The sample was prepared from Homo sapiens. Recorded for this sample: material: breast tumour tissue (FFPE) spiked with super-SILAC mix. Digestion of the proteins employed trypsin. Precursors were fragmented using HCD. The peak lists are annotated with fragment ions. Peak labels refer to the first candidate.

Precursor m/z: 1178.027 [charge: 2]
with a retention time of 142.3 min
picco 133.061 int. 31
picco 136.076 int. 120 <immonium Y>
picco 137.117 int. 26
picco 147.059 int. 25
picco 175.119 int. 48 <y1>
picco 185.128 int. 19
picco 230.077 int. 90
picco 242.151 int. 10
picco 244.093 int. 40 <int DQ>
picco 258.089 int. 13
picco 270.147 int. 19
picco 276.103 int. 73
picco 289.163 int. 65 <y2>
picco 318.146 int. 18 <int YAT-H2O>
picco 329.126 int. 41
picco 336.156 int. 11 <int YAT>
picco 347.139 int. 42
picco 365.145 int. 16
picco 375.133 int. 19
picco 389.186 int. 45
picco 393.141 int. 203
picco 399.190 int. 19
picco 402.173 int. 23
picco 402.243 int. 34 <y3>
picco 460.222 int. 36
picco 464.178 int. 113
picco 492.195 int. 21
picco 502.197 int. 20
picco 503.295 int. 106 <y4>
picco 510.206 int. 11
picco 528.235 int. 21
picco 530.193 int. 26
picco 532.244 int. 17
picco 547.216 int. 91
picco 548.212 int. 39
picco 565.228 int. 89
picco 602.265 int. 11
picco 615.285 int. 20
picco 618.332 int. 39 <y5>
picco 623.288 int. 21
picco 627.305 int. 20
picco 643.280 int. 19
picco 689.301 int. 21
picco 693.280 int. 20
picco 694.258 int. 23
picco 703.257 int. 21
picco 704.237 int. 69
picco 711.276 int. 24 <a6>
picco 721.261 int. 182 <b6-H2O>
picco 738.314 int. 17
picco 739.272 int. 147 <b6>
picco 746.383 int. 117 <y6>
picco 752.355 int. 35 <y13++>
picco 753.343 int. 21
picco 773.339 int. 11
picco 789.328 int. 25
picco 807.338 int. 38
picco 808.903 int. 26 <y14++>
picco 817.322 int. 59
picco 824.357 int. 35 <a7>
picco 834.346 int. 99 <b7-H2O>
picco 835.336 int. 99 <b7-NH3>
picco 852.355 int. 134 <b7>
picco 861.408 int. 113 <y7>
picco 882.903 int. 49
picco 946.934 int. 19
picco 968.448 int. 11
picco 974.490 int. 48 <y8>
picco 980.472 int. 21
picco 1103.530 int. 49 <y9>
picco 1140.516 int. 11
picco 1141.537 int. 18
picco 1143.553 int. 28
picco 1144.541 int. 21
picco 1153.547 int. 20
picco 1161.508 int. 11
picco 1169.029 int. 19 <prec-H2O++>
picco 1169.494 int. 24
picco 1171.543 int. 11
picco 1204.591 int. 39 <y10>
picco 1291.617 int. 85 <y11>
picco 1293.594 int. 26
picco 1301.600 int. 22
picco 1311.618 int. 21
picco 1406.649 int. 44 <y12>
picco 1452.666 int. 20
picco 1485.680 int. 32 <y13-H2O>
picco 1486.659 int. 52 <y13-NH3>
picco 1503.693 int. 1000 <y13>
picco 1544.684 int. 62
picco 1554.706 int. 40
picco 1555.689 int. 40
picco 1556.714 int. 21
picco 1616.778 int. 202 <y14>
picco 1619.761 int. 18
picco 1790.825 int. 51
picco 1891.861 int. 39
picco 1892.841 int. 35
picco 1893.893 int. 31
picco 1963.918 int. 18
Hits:
1) [Carbamyl]-NDYATMLPDSTEIDQDTINR [0.99]
Molecular formula: C96H151N27O40S; Theoretical neutral mass: 2354.0332 Da; Explained intensity: 57%; Bonds covered: 14 of 19; Protein's organism: Homo sapiens; Neutral mass: 2354.039 Da; Order not fixed by the main ion series: N1-M6